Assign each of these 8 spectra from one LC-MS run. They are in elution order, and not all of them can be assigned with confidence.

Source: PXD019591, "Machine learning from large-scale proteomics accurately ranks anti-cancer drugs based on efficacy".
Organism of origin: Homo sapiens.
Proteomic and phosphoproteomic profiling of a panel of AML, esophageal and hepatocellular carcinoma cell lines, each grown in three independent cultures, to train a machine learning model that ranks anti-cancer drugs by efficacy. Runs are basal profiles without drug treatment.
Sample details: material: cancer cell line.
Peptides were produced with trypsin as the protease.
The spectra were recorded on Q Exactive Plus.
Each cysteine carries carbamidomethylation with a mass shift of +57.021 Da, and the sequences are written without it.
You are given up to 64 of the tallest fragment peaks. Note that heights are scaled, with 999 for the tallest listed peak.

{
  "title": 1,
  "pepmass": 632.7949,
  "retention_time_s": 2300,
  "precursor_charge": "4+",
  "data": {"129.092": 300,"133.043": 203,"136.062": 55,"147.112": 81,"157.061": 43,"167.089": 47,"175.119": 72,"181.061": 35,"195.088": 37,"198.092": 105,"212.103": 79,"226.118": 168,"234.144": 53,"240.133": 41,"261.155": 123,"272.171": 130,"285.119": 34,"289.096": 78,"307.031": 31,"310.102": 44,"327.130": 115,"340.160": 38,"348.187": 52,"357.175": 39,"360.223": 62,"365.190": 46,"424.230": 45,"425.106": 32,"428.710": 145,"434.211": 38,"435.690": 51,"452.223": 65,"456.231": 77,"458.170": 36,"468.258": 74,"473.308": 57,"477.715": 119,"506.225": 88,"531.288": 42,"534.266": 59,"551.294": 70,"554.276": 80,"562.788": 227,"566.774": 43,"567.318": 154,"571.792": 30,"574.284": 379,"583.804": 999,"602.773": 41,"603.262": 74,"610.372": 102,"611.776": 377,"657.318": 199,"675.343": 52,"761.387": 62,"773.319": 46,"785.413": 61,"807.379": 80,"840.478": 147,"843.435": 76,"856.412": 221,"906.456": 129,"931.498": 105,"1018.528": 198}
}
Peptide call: AGCSGLGHPIQLDPNQKT(+79.97)PENSK (fairly confident)
Interpreted peaks: 147.112 -> y1+, 234.144 -> y2+, 348.187 -> y3+, 574.284 -> y5+, 506.225 -> y8++, 611.776 -> y10++, 289.096 -> b3+, 603.262 -> b7+, 657.318 -> y6-H3PO4+, 785.413 -> y7-H3PO4+, 562.788 -> y10-H3PO4++, 602.773 -> y10-H2O++, 327.130 -> int. DPN, 340.160 -> int. PNQ, 357.175 -> int. QLD, 365.190 -> int. GLGH, 468.258 -> int. PNQK, 133.043 -> Imm-C(cam)

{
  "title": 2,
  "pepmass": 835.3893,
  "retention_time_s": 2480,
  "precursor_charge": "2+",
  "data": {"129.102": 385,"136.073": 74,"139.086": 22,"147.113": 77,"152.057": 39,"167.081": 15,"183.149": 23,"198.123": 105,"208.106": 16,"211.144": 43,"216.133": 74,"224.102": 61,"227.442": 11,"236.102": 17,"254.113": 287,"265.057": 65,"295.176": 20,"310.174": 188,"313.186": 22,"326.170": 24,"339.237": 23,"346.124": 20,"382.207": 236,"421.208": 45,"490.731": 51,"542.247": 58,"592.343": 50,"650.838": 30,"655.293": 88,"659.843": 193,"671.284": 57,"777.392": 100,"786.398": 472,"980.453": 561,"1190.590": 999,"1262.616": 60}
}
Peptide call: S(+79.97)PSKPLPEVTDEYK (confident)
Interpreted peaks: 147.113 -> y1+, 310.174 -> y2+, 655.293 -> y5+, 980.453 -> y8+, 490.731 -> y8++, 1190.590 -> y10+, 659.843 -> y11++, 265.057 -> b2+, 129.102 -> y1-H2O+, 421.208 -> y3-H2O+, 650.838 -> y11-H2O++, 167.081 -> b2-H3PO4+, 254.113 -> b3-H3PO4+, 382.207 -> b4-H3PO4+, 592.343 -> b6-H3PO4+, 1262.616 -> b12-H3PO4+, 786.398 -> prec-H3PO4++, 183.149 -> int. PL-CO, 198.123 -> int. SK-H2O, 211.144 -> int. PL, 216.133 -> int. SK, 295.176 -> int. PSK-H2O, 313.186 -> int. PSK, 326.170 -> int. PEV, 339.237 -> int. KPL, 346.124 -> int. TDE, 542.247 -> int. PEVTD, 671.284 -> int. PEVTDE, 136.073 -> Imm-Y

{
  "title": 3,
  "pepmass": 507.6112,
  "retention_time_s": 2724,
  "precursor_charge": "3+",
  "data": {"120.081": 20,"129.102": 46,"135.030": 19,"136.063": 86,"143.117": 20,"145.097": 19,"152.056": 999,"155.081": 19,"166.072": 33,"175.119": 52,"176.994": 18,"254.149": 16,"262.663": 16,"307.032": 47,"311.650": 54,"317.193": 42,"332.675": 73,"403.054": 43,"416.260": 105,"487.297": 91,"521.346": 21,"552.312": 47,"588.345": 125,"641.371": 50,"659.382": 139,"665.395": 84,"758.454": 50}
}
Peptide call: SGKS(+79.97)PILVATAVAAR (fairly confident) or S(+79.97)GKSPILVATAVAAR (doubtful)
These differ only in where the modification sits.
Interpreted peaks (first sequence): 175.119 -> y1+, 317.193 -> y3+, 416.260 -> y4+, 487.297 -> y5+, 588.345 -> y6+, 659.382 -> y7+, 758.454 -> y8+, 641.371 -> y7-H2O+, 552.312 -> b6-H3PO4+, 665.395 -> b7-H3PO4+

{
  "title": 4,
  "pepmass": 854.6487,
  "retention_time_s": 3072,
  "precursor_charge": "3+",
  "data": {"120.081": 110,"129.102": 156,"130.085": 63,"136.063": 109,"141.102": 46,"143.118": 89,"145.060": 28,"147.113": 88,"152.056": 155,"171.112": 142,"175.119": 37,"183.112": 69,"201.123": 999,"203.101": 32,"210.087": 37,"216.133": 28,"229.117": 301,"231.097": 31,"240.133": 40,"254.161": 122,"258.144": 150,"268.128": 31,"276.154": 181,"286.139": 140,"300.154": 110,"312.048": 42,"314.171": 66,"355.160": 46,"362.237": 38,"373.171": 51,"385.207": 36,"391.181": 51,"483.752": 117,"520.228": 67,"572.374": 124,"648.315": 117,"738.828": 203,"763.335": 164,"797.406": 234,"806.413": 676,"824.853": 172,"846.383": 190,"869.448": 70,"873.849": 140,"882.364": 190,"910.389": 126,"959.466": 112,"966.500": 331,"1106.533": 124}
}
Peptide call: DLGSTEDGDGT(+79.97)DDFLT(+79.97)DKEDEK (leaning) or DLGST(+79.97)EDGDGTDDFLT(+79.97)DKEDEK (doubtful) or DLGS(+79.97)TEDGDGTDDFLT(+79.97)DKEDEK (doubtful)
These differ only in where the modification sits.
Interpreted peaks (first sequence): 147.113 -> y1+, 276.154 -> y2+, 391.181 -> y3+, 520.228 -> y4+, 648.315 -> y5+, 229.117 -> b2+, 286.139 -> b3+, 373.171 -> b4+, 129.102 -> y1-H2O+, 130.085 -> y1-NH3+, 846.383 -> y7-H3PO4+, 959.466 -> y8-H3PO4+, 1106.533 -> y9-H3PO4+, 268.128 -> b3-H2O+, 355.160 -> b4-H2O+, 201.123 -> a2+, 258.144 -> a3+, 143.118 -> int. LG-CO, 145.060 -> int. GS, 171.112 -> int. LG, 203.101 -> int. TE-CO, 231.097 -> int. TE, 120.081 -> Imm-F

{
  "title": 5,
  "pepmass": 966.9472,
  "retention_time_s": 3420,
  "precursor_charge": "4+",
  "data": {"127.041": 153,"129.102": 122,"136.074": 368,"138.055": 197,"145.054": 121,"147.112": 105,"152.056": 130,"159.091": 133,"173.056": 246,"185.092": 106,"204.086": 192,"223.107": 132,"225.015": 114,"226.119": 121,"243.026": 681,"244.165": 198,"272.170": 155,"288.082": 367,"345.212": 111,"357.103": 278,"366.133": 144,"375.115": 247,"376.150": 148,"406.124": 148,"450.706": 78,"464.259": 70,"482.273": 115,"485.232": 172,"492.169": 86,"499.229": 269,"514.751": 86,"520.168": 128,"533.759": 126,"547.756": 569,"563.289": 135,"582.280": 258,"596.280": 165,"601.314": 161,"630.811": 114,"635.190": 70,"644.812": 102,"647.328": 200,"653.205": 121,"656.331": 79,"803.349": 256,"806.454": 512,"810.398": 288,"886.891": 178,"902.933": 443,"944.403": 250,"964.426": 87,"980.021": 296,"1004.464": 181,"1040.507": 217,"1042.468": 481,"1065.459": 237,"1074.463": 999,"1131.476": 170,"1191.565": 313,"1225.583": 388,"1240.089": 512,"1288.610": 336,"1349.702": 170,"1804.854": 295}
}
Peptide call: YGPQYGHPPPPPPPPEYGPHADS(+79.97)PVLMVYGLDQSK (leaning) or YGPQYGHPPPPPPPPEY(+79.97)GPHADSPVLMVYGLDQSK (doubtful)
These differ only in where the modification sits.
Interpreted peaks (first sequence): 147.112 -> y1+, 647.328 -> y6+, 810.398 -> y7+, 1040.507 -> y9+, 1349.702 -> y12+, 803.349 -> b7+, 450.706 -> b8++, 499.229 -> b9++, 547.756 -> b10++, 1191.565 -> b11+, 596.280 -> b11++, 1288.610 -> b12+, 644.812 -> b12++, 129.102 -> y1-H2O+, 1240.089 -> y23-H3PO4++, 1004.464 -> b19-H2O++, 136.074 -> Imm-Y

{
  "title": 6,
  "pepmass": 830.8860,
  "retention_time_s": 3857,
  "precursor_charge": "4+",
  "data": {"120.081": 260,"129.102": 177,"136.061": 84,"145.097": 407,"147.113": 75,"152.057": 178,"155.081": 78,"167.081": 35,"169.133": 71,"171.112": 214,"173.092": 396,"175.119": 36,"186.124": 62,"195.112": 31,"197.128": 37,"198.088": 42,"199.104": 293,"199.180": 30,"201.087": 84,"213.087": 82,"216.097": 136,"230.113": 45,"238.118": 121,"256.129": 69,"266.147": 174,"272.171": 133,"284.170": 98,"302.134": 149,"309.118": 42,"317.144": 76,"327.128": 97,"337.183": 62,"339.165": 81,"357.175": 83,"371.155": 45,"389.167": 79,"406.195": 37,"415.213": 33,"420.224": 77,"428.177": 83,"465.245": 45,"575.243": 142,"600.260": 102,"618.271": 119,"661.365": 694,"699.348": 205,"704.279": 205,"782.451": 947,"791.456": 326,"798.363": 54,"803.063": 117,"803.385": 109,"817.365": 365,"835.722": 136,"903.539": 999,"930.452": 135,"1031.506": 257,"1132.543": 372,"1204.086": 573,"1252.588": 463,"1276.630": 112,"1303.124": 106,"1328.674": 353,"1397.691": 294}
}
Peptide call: TAESQTPTPSATSFFSGKS(+79.97)PVTTLLECMHK (confident)
Interpreted peaks: 147.113 -> y1+, 284.170 -> y2+, 415.213 -> y3+, 575.243 -> y4+, 704.279 -> y5+, 817.365 -> y6+, 930.452 -> y7+, 1031.506 -> y8+, 1132.543 -> y9+, 1328.674 -> y11+, 835.722 -> y22+++, 173.092 -> b2+, 302.134 -> b3+, 389.167 -> b4+, 618.271 -> b6+, 1252.588 -> b24++, 129.102 -> y1-H2O+, 1397.691 -> y12-H3PO4+, 699.348 -> y12-H3PO4++, 1204.086 -> y22-H3PO4++, 1303.124 -> y24-H3PO4++, 155.081 -> b2-H2O+, 371.155 -> b4-H2O+, 600.260 -> b6-H2O+, 798.363 -> b8-H2O+, 145.097 -> a2+, 169.133 -> int. PV-CO, 186.124 -> int. GK, 197.128 -> int. PV, 198.088 -> int. SQ-H2O, 201.087 -> int. AE, 216.097 -> int. SQ, 230.113 -> int. QT, 238.118 -> int. PSA-H2O, 256.129 -> int. PSA, 317.144 -> int. SQT, 357.175 -> int. TPSA, 420.224 -> int. FSGK, 120.081 -> Imm-F

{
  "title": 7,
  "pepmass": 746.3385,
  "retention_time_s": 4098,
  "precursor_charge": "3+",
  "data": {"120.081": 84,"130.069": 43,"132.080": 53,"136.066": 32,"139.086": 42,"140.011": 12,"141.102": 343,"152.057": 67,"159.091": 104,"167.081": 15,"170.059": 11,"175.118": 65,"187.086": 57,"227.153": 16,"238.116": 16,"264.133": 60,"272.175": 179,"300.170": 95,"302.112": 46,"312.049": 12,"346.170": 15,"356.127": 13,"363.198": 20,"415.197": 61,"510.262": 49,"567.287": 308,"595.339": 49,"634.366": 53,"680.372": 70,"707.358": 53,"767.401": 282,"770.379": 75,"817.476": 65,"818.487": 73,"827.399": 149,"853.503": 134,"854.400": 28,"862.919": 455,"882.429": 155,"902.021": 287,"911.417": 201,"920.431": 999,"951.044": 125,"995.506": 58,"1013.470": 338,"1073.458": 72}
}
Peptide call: IWDANGS(+79.97)RDFLDSLGFSTR (confident)
Interpreted peaks: 175.118 -> y1+, 363.198 -> y3+, 510.262 -> y4+, 567.287 -> y5+, 680.372 -> y6+, 767.401 -> y7+, 882.429 -> y8+, 995.506 -> y9+, 707.358 -> y12++, 300.170 -> b2+, 415.197 -> b3+, 346.170 -> y3-NH3+, 770.379 -> y14-H3PO4++, 827.399 -> y15-H3PO4++, 862.919 -> y16-H3PO4++, 920.431 -> y17-H3PO4++, 1013.470 -> y18-H3PO4++, 272.175 -> a2+, 302.112 -> int. WD, 120.081 -> Imm-F, 159.091 -> Imm-W

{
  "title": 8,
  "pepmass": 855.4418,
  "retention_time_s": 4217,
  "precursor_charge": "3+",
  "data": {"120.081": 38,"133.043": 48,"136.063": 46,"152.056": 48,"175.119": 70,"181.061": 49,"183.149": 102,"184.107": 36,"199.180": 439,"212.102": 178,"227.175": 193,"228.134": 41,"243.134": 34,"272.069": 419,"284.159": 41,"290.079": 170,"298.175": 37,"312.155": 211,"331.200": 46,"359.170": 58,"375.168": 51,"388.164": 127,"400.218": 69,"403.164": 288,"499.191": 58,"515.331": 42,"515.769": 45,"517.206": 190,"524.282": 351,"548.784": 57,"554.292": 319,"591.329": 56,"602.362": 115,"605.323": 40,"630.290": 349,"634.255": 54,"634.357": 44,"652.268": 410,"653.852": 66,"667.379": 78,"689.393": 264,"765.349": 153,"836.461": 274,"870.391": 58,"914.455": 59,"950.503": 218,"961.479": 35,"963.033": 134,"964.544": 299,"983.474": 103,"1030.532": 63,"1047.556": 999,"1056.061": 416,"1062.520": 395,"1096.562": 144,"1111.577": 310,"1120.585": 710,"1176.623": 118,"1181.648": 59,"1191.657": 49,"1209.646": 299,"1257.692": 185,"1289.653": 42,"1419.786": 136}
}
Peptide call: LLEGEESRIS(+79.97)LPLPNFSSLNLR (fairly confident)
Interpreted peaks: 175.119 -> y1+, 515.331 -> y4+, 602.362 -> y5+, 689.393 -> y6+, 836.461 -> y7+, 950.503 -> y8+, 1047.556 -> y9+, 524.282 -> y9++, 1257.692 -> y11+, 227.175 -> b2+, 914.455 -> b8+, 1030.532 -> y9-NH3+, 515.769 -> y9-NH3++, 963.033 -> y17-H3PO4++, 1056.061 -> y19-H3PO4++, 1120.585 -> y20-H3PO4++, 1096.562 -> b10-H3PO4+, 548.784 -> b10-H3PO4++, 1209.646 -> b11-H3PO4+, 605.323 -> b11-H3PO4++, 653.852 -> b12-H3PO4++, 1419.786 -> b13-H3PO4+, 199.180 -> a2+, 184.107 -> int. PN-CO, 212.102 -> int. PN, 228.134 -> int. LN, 243.134 -> int. LE, 359.170 -> int. PNF, 120.081 -> Imm-F